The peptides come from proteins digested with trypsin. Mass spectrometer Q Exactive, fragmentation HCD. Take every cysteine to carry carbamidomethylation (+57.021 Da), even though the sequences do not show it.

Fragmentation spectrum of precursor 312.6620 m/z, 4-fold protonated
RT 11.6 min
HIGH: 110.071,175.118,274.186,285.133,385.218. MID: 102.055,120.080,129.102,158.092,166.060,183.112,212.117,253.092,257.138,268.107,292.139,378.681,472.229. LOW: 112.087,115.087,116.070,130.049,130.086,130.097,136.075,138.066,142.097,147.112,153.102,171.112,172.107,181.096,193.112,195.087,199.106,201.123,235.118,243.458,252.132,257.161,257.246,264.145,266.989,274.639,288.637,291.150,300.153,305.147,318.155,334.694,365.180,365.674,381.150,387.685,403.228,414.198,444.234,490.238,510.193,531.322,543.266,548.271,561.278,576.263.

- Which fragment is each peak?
  b2 (285.133); imm H (110.071); y1 (175.118); y2 (274.186); y3-18 (385.218); int HPG (292.139); imm F (120.080); imm E (102.055); a2 (257.138); y1-17 (158.092); b7-18^2 (378.681); int PT-28 (171.112); b5 (576.263); y3 (403.228); int PT-18 (181.096); b5^2 (288.637); y3-18^2 (193.112); int HP (235.118); int PGHPT (490.238); y2-17 (257.161); int PGHPTA (561.278); imm R-17 (112.087); int AEV (300.153); b7^2 (387.685); int GH (195.087); b8-18^2 (414.198); int PT (199.106); a5 (548.271)

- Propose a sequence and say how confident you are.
  FHPGHPTAEVR
How sure: 0.99

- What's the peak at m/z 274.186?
  m/z 274.186 represents y2, namely the last 2 residues (VR), charge 1+.

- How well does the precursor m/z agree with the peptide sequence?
  The m/z should be 312.6625 in theory, so the error is -1.4 ppm.

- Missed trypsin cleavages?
  There are none.

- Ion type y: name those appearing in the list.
  y1, y2 and y3.